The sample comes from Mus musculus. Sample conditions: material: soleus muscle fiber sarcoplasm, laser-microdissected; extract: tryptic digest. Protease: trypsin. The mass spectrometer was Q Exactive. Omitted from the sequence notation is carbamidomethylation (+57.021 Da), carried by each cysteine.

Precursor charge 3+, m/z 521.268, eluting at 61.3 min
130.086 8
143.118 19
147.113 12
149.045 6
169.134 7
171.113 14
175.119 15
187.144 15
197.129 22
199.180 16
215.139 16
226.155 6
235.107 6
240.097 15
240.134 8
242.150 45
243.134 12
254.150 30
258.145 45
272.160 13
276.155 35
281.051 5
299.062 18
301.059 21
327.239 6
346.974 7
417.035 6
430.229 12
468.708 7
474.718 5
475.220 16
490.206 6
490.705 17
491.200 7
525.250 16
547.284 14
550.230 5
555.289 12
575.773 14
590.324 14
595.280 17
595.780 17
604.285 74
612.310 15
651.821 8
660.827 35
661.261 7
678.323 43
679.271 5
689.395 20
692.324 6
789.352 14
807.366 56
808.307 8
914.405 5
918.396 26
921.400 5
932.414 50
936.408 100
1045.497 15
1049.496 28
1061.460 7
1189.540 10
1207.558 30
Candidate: AGLLGTLEEMRDEK
Conf.: confident
PTMs: none; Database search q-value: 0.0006; Organism: Mus musculus; Observed mass: 1560.782 Da; Order taken from the database: A1-L3, R11-D12
Identified fragments:
130.086 8 y1-NH3
143.118 19 int GL-CO
147.113 12 y1
149.045 6 unassigned
169.134 7 unassigned
171.113 14 int GL
175.119 15 unassigned
187.144 15 int TL-CO
197.129 22 int TL-H2O
199.180 16 unassigned
215.139 16 int TL
226.155 6 unassigned
235.107 6 unassigned
240.097 15 unassigned
240.134 8 unassigned
242.150 45 b3
243.134 12 int LE
254.150 30 int LGT-H2O
258.145 45 y2-H2O
272.160 13 int LGT
276.155 35 y2
281.051 5 unassigned
299.062 18 unassigned
301.059 21 unassigned
327.239 6 unassigned
346.974 7 unassigned
417.035 6 unassigned
430.229 12 unassigned
468.708 7 y7^2
474.718 5 unassigned
475.220 16 unassigned
490.206 6 unassigned
490.705 17 unassigned
491.200 7 unassigned
525.250 16 y8^2
547.284 14 y4
550.230 5 unassigned
555.289 12 unassigned
575.773 14 y9^2
590.324 14 unassigned
595.280 17 y10-H2O^2
595.780 17 y10-H2O^2 13C
604.285 74 y10^2
612.310 15 unassigned
651.821 8 y11-H2O^2
660.827 35 y11^2
661.261 7 unassigned
678.323 43 y5
679.271 5 unassigned
689.395 20 unassigned
692.324 6 unassigned
789.352 14 y6-H2O
807.366 56 y6
808.307 8 unassigned
914.405 5 unassigned
918.396 26 y7-H2O
921.400 5 unassigned
932.414 50 unassigned
936.408 100 y7
1045.497 15 unassigned
1049.496 28 y8
1061.460 7 unassigned
1189.540 10 y10-H2O
1207.558 30 y10